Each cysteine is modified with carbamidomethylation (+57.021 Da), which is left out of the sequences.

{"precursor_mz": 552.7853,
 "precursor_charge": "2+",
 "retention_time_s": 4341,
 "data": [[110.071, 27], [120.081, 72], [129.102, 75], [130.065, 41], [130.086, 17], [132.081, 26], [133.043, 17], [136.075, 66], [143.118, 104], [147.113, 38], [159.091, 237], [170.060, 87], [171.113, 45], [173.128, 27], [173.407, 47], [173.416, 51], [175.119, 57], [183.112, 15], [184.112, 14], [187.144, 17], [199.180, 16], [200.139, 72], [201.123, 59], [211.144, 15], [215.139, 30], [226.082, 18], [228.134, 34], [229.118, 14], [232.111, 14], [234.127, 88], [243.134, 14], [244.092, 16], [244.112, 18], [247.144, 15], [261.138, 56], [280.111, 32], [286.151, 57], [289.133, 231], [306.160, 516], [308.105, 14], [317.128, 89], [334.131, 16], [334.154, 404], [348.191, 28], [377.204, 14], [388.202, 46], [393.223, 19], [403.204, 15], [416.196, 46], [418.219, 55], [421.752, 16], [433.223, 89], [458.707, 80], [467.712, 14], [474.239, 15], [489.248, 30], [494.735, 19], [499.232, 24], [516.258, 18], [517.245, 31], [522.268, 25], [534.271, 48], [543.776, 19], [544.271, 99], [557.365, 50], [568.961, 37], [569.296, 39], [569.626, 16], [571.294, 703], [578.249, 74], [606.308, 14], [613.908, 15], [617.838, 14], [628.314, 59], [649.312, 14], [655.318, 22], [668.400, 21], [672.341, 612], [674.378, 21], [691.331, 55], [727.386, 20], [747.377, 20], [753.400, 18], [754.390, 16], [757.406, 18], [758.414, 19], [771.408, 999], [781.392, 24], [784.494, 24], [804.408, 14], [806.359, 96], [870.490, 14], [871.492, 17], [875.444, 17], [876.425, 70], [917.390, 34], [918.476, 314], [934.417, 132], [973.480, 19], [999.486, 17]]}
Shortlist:
  WFVTPANNR (99%)
Modified residues: none
Elemental formula: C51H73N15O13
Monoisotopic mass: 1103.5512 Da
Precursor error: +4.4 ppm
Intensity explained: 61%
Bond coverage: 7 of 8
Organism: Homo sapiens
Annotated peaks: 120.081 = imm F; 159.091 = imm W; 173.128 = int(VT-CO); 175.119 = y1+; 183.112 = int(VT-H2O); 201.123 = int(VT); 247.144 = int(FV); 286.151 = y5++; 306.160 = a2+; 334.154 = b2+; 348.191 = int(FVT); 377.204 = y7-H2O++; 403.204 = y3+; 433.223 = b3+; 474.239 = y4+; 516.258 = b4-H2O+; 534.271 = b4+; 543.776 = precursor-H2O++; 544.271 = precursor-NH3++; 571.294 = y5+; 655.318 = y6-NH3+; 672.341 = y6+; 753.400 = y7-H2O+; 754.390 = y7-NH3+; 771.408 = y7+; 918.476 = y8+

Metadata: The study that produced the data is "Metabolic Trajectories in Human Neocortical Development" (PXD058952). The sample was prepared from Homo sapiens. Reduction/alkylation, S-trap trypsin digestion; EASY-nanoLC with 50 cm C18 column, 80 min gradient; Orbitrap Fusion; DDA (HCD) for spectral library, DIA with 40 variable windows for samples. The peptides result from digestion with trypsin. Instrument and fragmentation method: Orbitrap Fusion, HCD.